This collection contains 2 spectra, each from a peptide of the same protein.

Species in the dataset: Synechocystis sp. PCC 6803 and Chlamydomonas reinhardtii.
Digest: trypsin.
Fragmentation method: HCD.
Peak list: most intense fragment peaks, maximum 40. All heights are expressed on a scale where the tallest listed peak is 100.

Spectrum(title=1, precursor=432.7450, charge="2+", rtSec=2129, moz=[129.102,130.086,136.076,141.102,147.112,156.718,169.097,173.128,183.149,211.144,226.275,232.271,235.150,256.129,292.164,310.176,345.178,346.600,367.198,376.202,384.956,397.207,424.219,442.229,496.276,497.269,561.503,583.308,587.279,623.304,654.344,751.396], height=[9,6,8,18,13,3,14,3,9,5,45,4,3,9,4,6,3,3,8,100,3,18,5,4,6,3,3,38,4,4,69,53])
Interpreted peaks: 147.112 -> y1 +K, 310.176 -> y2 +Y, 397.207 -> y3 +S, 496.276 -> y4 +V, 583.308 -> y5 +S, 654.344 -> y6 +A, 751.396 -> y7 +P, 376.202 -> y7 2+, 211.144 -> b2 +IP, 129.102 -> y1-H2O, 130.086 -> y1-NH3, 292.164 -> y2-H2O, 367.198 -> y7-H2O 2+, 183.149 -> a2, 141.102 -> int(PA-CO), 169.097 -> int(PA), 256.129 -> int(PAS), 345.178 -> int(ASVS), 442.229 -> int(PASVS), 136.076 -> Imm-Y
Best match: IPASVSYK
Conf.: secure, 99%

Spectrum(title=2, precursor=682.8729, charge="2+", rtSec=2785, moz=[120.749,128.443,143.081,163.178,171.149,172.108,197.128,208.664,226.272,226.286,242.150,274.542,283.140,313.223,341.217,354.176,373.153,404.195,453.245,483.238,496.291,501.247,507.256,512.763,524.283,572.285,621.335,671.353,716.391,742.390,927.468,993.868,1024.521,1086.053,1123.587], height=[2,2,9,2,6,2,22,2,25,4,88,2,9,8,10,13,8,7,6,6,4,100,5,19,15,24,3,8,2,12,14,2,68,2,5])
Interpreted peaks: 404.195 -> y3 +PC[Carbamidomethyl]K, 501.247 -> y4 +P, 572.285 -> y5 +A, 671.353 -> y6 +V, 742.390 -> y7 +A, 927.468 -> y9 +GQ, 1024.521 -> y10 +P, 512.763 -> y10 2+, 1123.587 -> y11 +V, 143.081 -> b2 +AA, 242.150 -> b3 +V, 341.217 -> b4 +V, 483.238 -> y4-H2O, 313.223 -> a4, 197.128 -> int(VP), 283.140 -> int(PGQ), 354.176 -> int(PGQA), 453.245 -> int(PGQAV), 524.283 -> int(PGQAVA)
Best match: AAVVPGQAVAPPC[Carbamidomethyl]K
Conf.: secure, 99%

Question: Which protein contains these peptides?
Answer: Chlorophyll a-b binding protein, chloroplastic (LhcI-5, Q75VY6, Chlamydomonas reinhardtii).

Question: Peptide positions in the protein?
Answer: AAVVPGQAVAPPCK (221-234), IPASVSYK (235-242).

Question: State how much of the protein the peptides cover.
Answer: 22 of 257 residues; coverage 9%.